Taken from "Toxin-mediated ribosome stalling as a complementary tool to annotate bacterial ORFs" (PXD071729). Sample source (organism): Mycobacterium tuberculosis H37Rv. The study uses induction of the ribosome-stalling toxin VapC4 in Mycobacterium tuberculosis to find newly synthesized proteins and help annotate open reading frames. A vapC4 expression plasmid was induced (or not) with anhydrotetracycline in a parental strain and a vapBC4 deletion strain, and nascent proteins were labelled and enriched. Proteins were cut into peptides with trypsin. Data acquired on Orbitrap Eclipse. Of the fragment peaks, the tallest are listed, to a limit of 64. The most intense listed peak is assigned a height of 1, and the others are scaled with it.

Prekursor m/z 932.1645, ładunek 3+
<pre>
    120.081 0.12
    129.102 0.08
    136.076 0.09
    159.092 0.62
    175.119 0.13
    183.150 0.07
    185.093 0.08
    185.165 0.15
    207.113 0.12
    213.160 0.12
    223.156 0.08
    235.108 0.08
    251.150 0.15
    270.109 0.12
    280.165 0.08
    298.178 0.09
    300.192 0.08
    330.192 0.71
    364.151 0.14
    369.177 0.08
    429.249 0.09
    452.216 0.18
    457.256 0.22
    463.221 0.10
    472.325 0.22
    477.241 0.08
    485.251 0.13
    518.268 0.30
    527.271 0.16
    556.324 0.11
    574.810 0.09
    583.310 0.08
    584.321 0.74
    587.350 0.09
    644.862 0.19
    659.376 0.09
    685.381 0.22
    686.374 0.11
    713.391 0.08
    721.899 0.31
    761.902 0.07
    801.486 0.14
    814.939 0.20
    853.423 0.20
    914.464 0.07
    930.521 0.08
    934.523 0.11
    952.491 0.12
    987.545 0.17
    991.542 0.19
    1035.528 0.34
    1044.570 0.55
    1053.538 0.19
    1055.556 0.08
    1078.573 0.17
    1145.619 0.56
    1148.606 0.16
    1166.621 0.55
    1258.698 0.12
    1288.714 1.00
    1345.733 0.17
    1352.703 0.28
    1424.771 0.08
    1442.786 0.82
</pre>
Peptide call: HIAYVPGDVTLWPSLTGGETIDLLAR 99%
PTMs: none
Formula: C128H200N32O38
Calculated mass: 2793.4701 Da
Mass error: +0.6 ppm
Intensity explained: 68%
Bond coverage: 18 of 25
Protein's organism: Mycobacterium tuberculosis
Interpreted peaks: y14+ (1442.786), b5+ (584.321), imm W (159.092), y11+ (1145.619), y10+ (1044.570), b11+ (1166.621), b10-H2O+ (1035.528), y14++ (721.899), b10-H2O++ (518.268), b12+ (1352.703), y8-NH3++ (457.256), y4+ (472.325), b8+ (853.423), y15++ (814.939), b10+ (1053.538), y13+ (1345.733), y9+ (987.545), b11-H2O+ (1148.606), b10++ (527.271), b2+ (251.150), y7+ (801.486), y1+ (175.119), b4+ (485.251), internal PGD (270.109), b9+ (952.491), internal AY-CO (207.113), y12+ (1258.698), a5+ (556.324), internal PSL (298.178), imm Y (136.076), y5+ (587.350), b11-H2O++ (574.810), internal PSL-H2O (280.165), y14-NH3++ (713.391), a2+ (223.156), internal PS (185.093), y14-H2O+ (1424.771), internal AY (235.108), internal VPGD (369.177), y8+ (930.521), internal PGDVTL (583.310)
Likely also present: IVSFEPLSGPFTILESK, 2+, precursor 932.51. Ions: b2+ (213.160), b3+ (300.192), y8+ (934.523), y9+ (991.542), y10+ (1078.573), y12+ (1288.714)